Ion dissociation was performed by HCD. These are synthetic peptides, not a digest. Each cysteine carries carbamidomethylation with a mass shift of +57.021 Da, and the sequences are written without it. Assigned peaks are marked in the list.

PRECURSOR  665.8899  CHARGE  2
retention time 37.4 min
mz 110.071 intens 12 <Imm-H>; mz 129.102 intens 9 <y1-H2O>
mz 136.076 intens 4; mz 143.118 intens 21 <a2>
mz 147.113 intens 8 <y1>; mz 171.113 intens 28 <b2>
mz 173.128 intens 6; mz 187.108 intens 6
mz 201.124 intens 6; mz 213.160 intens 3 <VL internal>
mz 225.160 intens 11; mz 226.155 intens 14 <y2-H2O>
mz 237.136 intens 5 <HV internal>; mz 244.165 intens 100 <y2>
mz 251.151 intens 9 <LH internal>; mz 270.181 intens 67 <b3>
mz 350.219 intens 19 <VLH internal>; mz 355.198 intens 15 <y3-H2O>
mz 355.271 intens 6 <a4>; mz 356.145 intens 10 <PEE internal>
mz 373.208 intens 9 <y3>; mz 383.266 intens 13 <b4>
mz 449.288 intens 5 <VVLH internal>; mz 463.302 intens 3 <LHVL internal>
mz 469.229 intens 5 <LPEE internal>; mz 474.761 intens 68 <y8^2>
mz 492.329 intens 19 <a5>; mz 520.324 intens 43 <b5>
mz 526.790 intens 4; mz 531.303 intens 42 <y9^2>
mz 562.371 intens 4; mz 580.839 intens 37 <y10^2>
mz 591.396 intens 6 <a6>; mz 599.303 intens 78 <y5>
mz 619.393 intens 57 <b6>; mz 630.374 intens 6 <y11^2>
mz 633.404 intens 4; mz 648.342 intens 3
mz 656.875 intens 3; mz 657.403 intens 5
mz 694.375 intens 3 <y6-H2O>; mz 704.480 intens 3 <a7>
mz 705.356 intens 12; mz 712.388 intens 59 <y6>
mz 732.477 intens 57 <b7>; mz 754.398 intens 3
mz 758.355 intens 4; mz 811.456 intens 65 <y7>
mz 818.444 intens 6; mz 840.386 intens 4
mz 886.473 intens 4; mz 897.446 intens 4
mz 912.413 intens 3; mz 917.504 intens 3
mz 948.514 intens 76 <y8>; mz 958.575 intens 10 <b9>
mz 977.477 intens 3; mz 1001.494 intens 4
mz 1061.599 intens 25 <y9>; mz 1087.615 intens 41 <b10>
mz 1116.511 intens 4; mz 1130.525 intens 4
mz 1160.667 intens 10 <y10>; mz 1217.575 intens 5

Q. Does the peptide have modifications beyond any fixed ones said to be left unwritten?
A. Modifications to report: none.

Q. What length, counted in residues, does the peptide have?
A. Number of residues: 12.

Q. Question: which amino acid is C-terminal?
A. Lysine [K].

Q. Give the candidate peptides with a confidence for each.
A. AVVLHVLPEEPK
Confidence in the match: 99%

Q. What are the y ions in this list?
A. y1, y2, y3, y5, y6, y7, y8, y9, y10 and y11.

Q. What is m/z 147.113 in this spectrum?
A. That's y1 at m/z 147.113, in other words the last residue (K), charge 1+.